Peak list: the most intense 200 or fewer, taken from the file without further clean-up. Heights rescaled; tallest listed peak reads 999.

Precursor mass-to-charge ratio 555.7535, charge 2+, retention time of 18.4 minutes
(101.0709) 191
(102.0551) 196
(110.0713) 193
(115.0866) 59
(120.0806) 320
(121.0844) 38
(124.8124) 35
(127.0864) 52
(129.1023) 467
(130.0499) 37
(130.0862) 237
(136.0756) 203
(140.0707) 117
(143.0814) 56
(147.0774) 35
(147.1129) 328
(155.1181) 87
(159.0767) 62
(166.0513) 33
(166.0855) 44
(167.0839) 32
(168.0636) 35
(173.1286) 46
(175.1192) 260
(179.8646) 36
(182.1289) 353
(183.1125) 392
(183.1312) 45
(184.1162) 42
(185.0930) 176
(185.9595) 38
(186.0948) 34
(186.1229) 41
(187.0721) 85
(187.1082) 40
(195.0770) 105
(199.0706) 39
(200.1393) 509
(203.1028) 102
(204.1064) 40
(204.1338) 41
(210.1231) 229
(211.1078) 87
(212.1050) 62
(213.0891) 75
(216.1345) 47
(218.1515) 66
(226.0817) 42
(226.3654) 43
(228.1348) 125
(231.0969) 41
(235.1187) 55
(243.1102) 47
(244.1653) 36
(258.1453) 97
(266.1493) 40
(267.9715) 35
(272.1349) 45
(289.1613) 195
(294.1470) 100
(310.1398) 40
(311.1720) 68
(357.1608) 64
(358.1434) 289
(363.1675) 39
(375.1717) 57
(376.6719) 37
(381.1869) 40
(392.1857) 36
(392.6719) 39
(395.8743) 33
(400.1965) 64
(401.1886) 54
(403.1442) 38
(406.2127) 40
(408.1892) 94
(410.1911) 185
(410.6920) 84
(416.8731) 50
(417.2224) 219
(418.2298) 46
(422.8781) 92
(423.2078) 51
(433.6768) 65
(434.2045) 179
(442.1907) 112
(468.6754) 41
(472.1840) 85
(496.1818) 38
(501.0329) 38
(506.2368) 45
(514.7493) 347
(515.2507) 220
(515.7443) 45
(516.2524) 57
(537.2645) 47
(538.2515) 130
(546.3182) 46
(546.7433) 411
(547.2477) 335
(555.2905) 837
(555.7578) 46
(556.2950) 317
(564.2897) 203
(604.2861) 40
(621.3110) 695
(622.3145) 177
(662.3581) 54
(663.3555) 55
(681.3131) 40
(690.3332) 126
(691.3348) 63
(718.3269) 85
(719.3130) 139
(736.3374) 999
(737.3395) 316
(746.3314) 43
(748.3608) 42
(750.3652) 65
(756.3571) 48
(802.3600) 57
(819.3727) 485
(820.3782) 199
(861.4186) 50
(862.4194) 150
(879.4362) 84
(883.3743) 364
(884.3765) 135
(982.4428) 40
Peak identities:
175.1192,y1 +R
289.1613,y2 +N
417.2224,y3 +Q
564.2897,y4 +F
621.3110,y5 +G
736.3374,y6 +N[Deamidated]
883.3743,y7 +M[Oxidation]
442.1907,y7++
982.4428,y8 +V
228.1348,b2 +QV
375.1717,b3 +M[Oxidation]
272.1349,y2-NH3
400.1965,y3-NH3
604.2861,y5-NH3
719.3130,y6-NH3
819.3727,y7-CH4SO
410.1911,y7-CH4SO++
433.6768,y7-NH3++
210.1231,b2-H2O
211.1078,b2-NH3
311.1720,b3-CH4SO
357.1608,b3-H2O
358.1434,b3-NH3
472.1840,b4-H2O
101.0709,a1
200.1393,a2
546.7433,p-H2O++
555.7578,p++
243.1102,internal QN
120.0806,imm. F
121.0844,imm. F iso1
410.6920,y7-CH4SO++ iso1
418.2298,y3 iso1
547.2477,p-H2O++ iso1
622.3145,y5 iso1
737.3395,y6 iso1
820.3782,y7-CH4SO iso1
884.3765,y7 iso1
Proposed peptides:
1. QVM[Oxidation]N[Deamidated]GFQNR (prob. 0.99)
Modifications: oxidation on M3 and deamidation on N4; Theoretical neutral mass: 1109.4924 Da; Matched intensity: 48%; Backbone bonds with an ion: 8 of 8; Neutral mass: 1109.492 Da; Stretches of unproven order: none

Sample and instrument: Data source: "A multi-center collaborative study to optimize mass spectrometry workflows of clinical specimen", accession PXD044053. Taxon: Homo sapiens. Digested with trypsin. The spectra were recorded with HCD fragmentation.